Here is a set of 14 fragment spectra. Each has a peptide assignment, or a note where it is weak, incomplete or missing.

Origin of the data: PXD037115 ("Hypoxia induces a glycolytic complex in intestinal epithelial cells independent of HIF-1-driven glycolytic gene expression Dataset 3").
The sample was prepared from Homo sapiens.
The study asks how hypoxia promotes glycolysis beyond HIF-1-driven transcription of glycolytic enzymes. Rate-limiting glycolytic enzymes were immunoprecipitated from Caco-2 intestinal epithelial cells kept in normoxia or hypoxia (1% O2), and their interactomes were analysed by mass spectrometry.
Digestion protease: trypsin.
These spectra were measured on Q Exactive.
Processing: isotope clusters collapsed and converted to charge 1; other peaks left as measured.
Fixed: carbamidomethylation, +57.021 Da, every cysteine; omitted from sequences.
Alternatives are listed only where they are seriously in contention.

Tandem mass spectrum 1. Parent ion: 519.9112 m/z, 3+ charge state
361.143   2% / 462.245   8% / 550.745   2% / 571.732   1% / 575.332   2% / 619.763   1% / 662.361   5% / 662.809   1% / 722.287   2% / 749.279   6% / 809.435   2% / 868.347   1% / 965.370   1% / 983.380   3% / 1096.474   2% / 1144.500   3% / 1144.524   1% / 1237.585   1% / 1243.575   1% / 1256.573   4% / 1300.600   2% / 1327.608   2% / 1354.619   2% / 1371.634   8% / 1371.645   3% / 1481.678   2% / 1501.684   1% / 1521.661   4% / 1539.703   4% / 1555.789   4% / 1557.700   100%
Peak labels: y3 462.245 | y4 575.332 | y5 662.361 | b8 749.279 | y6 809.435 | b10-H2O 965.370 | b10 983.380 | b11 1096.474 | y9 1144.524 | y10 1243.575 | y11 1300.600 | y12-NH3 1354.619 | y12 1371.645 | precursor 1557.700
Proposed sequence: GEAGVPAEFSIWTR + a potassium ion in place of a proton (+37.956 Da) (site open) (probable, 90%)
From protein: Filamin-B (FLNB, O75369)

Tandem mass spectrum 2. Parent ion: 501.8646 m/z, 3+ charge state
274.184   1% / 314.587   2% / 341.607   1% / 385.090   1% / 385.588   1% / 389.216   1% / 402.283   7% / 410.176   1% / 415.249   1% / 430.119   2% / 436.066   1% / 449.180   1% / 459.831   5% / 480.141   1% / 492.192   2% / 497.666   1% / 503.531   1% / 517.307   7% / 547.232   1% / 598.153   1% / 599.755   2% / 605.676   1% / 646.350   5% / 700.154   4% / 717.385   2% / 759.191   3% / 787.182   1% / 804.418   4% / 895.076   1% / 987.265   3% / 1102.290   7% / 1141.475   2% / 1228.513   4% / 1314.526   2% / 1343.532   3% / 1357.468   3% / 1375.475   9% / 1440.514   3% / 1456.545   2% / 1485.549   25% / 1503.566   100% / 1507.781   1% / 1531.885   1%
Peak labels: y3 402.283 | y11+++ 410.176 | y4 517.307 | y5 646.350 | b6 700.154 | y6 717.385 | b7 787.182 | y7 804.418 | b9 987.265 | b10 1102.290 | y10 1141.475 | y11 1228.513 | y12 1343.532 | b12 1357.468 | precursor 1503.566
Proposed sequence: CDSSPDSAEDVRK with a potassium ion in place of a proton (+37.956 Da) (unlocalised) (probable, 90%)

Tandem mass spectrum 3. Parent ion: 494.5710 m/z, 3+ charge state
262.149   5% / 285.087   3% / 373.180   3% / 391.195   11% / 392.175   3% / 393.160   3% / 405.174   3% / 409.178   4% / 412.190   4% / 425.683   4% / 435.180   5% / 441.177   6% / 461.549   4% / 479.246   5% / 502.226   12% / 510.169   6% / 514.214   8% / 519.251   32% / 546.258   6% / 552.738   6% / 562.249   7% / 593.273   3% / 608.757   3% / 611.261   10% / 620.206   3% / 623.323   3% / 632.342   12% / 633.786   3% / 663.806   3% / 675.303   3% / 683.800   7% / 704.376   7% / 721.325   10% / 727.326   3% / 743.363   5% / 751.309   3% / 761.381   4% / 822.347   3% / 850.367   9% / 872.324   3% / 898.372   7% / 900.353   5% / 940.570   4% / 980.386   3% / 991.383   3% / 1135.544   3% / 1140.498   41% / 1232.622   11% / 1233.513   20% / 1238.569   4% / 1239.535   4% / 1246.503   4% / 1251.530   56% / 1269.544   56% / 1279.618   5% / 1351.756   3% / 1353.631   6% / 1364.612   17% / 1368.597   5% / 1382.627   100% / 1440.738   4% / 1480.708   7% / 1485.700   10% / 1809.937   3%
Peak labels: y2 262.149 | y3-H2O 373.180 | y3 391.195 | y7-NH3++ 441.177 | y11+++ 461.549 | y4-NH3 502.226 | y8++ 514.214 | y4 519.251 | y9-NH3++ 562.249 | y5 632.342 | b6 721.325 | y6-H2O 743.363 | y6 761.381 | b7 850.367 | y7 898.372 | y9 1140.498 | y10-H2O 1251.530 | y10 1269.544 | y11-H2O 1364.612 | y11 1382.627
Proposed sequence: VLELEDELQESR, carrying a sodium ion in place of a proton (+21.982 Da) at an undetermined site (probable, 90%)
From protein: Golgin subfamily A member 3 (GOLGA3, Q08378)

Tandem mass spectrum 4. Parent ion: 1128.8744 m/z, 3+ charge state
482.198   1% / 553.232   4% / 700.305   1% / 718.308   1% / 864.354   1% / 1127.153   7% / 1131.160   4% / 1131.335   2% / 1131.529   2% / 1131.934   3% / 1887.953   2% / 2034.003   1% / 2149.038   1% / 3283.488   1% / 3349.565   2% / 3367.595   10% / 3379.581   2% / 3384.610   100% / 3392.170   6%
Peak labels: b4-H2O 482.198 | b5-H2O 553.232 | b6-H2O 700.305 | b6 718.308 | b7-NH3 864.354 | y16 1887.953 | y18 2149.038 | precursor 3384.610
Proposed sequence: EQQNAFYEILNM(+15.99)PNLNEEQRN(+0.98)GFIQSLK (outside chance, 30%) / EQQNAFYEILNM(+15.99)PN(+0.98)LNEEQRNGFIQSLK (outside chance, 5%) / EQQNAFYEILNM(+15.99)PNLN(+0.98)EEQRNGFIQSLK (outside chance, 5%) / EQQNAFYEILNM(+15.99)PNLNEEQ(+0.98)RNGFIQSLK (outside chance, 5%)
Too few site-determining ions to place the modification firmly.

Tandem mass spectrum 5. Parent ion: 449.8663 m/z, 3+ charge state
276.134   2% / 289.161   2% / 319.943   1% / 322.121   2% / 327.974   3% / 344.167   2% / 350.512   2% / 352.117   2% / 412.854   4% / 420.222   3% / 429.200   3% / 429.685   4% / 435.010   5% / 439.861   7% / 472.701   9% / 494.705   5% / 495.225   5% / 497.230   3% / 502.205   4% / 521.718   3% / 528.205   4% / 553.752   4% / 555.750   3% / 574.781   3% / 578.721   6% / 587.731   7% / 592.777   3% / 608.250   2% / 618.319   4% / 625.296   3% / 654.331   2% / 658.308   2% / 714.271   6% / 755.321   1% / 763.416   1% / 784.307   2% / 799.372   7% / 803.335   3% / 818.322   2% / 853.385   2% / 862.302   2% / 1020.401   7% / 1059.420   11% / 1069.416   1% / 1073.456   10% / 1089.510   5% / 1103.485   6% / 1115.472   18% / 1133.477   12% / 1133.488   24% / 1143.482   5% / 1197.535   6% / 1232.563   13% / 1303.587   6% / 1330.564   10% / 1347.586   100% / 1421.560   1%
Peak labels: no ion series assigned
Proposed sequence: unassigned

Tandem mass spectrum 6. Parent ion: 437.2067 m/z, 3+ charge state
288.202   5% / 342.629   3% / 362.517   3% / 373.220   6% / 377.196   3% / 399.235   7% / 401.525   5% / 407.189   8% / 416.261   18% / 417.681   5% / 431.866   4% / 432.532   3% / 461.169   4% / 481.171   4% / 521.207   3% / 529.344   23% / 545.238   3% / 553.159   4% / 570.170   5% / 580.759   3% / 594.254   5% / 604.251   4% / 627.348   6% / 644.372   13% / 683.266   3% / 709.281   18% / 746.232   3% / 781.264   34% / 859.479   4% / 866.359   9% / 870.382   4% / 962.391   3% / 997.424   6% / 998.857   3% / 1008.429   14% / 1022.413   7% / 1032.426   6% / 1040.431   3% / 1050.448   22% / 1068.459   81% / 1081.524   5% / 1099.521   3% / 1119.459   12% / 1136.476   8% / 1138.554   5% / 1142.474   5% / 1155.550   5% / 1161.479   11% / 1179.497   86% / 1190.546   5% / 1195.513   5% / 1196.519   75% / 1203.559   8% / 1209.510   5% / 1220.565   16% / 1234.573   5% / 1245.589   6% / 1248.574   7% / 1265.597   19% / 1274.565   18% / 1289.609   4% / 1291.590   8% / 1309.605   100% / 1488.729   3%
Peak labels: y2 288.202 | y3-NH3 399.235 | y3 416.261 | y4 529.344 | y5-NH3 627.348 | y5 644.372 | b7 781.264 | y8 997.424 | b9 1022.413 | y9-H2O 1050.448 | y9 1068.459 | y10-NH3 1179.497 | y10 1196.519 | precursor 1309.605
Proposed sequence: LQAEADDLQIR plus a calcium ion in place of two protons (+37.947 Da), site not determined (probable, 90%)
From protein: Golgin subfamily A member 3 (GOLGA3, Q08378)

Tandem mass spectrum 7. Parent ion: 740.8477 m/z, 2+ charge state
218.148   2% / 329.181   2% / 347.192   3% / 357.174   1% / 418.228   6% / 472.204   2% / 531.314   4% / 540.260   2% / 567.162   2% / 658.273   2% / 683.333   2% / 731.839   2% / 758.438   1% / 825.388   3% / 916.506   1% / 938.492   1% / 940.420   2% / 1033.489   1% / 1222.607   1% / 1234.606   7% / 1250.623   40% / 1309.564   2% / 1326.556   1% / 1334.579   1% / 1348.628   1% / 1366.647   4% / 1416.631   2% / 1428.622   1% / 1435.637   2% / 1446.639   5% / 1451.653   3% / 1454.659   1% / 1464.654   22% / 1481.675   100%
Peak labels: no ion series assigned
Proposed sequence: no reliable match

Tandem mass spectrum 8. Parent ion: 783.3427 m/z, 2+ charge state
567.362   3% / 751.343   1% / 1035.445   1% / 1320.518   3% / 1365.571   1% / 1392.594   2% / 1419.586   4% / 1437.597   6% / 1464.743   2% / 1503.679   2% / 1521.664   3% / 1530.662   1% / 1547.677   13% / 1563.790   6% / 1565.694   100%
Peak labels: y5 567.362 | b11 1320.518 | y11 1365.571 | b12 1419.586 | precursor 1565.694
Proposed sequence: SLTNDWEDHLAVK with a calcium ion in place of two protons (+37.947 Da); the site is not settled (uncertain, 40%)

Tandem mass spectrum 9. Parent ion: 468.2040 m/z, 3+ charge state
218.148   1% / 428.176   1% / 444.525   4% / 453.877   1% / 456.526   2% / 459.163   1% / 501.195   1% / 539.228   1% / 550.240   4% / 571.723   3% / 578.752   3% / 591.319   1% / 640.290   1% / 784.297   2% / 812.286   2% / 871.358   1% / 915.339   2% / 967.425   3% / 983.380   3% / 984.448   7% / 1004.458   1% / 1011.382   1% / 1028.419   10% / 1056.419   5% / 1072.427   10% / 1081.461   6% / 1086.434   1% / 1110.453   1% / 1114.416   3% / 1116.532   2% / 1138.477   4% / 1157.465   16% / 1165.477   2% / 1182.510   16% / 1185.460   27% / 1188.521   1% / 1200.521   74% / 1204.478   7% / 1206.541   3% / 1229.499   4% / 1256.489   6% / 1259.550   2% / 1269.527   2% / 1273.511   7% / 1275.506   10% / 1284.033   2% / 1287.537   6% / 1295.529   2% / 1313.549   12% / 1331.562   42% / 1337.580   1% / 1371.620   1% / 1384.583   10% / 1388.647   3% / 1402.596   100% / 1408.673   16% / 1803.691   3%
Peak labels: no ion series assigned
Proposed sequence: no peptide assigned

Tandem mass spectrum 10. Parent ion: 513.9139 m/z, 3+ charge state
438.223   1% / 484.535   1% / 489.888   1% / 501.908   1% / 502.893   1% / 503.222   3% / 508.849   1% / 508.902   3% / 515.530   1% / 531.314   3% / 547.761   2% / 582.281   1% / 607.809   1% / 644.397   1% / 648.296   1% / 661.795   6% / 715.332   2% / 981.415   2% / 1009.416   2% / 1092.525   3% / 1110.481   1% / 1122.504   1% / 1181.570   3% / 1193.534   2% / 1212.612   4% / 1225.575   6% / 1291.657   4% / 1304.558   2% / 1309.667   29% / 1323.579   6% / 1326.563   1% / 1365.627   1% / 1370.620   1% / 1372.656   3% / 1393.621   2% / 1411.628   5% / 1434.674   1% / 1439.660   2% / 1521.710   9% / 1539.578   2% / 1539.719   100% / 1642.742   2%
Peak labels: y5 531.314 | y6 644.397 | b12++ 661.795 | b9 1009.416 | b10 1122.504 | b11 1193.534 | y11 1212.612 | y12-H2O 1291.657 | b12-H2O 1304.558 | y12 1309.667 | a13 1365.627 | b13 1393.621 | precursor 1539.719
Proposed sequence: DDPSVSKEILAEAK + a potassium ion in place of a proton (+37.956 Da) (site open) (probable, 90%)
From protein: Immunoglobulin G-binding protein A (spa, P38507)

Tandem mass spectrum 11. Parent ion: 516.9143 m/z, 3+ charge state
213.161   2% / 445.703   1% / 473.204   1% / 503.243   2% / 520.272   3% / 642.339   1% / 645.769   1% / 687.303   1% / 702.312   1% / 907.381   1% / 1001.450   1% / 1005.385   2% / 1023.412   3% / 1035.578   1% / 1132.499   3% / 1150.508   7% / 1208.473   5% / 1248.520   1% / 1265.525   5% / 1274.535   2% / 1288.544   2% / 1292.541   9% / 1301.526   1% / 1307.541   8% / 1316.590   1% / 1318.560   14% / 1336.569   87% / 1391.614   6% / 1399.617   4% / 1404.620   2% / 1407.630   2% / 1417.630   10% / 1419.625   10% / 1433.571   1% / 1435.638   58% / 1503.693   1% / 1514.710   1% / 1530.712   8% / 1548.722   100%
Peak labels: no ion series assigned
Proposed sequence: no reliable match

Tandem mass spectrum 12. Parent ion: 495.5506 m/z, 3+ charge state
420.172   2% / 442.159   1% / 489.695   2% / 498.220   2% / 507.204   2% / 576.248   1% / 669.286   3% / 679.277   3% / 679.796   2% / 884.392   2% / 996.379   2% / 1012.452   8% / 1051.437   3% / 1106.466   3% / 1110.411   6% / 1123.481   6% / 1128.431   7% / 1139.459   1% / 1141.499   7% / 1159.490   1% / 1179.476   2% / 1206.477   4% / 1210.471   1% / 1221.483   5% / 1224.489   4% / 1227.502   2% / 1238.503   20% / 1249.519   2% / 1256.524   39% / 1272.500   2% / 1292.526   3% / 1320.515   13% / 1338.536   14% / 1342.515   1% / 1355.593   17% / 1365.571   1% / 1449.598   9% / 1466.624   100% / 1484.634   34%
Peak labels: no ion series assigned
Proposed sequence: unidentified

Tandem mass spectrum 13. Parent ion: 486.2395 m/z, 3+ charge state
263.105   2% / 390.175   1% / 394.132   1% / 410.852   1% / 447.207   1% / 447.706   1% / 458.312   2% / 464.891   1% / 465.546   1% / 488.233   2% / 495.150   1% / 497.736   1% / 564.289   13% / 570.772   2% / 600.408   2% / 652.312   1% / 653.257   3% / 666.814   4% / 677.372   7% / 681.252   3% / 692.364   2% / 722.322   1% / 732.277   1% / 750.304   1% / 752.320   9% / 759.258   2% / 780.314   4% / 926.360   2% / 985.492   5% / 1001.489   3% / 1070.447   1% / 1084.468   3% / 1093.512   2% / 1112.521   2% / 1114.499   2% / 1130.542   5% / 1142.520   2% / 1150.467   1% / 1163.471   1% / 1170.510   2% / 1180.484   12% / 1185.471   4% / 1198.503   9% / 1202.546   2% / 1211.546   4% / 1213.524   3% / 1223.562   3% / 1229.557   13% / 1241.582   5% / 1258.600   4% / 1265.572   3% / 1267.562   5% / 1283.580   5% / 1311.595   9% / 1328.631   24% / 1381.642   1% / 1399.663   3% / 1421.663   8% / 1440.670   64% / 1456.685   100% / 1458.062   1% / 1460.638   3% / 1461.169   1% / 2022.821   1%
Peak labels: int(AGFN) 390.175 | y5 564.289 | a7 653.257 | y6 677.372 | b7 681.252 | b8 780.314 | y10 1142.520 | y11-H2O 1211.546 | y11 1229.557 | b13-NH3 1265.572 | y12-NH3 1311.595 | y12 1328.631 | y13-H2O 1381.642 | y13 1399.663 | precursor 1456.685
Proposed sequence: GAVSAEQVIAGFNR plus a potassium ion in place of a proton (+37.956 Da), site not determined (probable, 90%)
From protein: Prefoldin subunit 2 (PFDN2, Q9UHV9)

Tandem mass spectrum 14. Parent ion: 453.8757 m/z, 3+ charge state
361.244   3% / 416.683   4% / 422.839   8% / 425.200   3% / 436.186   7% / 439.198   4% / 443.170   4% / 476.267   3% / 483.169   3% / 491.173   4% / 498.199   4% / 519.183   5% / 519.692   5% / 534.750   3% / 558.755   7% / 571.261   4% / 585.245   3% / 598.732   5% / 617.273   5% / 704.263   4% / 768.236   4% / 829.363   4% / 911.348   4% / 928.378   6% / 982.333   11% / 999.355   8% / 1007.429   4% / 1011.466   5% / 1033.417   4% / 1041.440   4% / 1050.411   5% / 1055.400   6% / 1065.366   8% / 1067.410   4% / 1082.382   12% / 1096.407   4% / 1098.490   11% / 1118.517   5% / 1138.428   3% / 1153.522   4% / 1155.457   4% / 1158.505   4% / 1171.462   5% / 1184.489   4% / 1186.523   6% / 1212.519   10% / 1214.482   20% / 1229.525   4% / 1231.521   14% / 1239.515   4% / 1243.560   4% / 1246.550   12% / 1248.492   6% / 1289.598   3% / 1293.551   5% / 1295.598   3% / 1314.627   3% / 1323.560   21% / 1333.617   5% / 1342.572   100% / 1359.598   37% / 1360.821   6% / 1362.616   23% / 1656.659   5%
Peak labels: no ion series assigned
Proposed sequence: not identified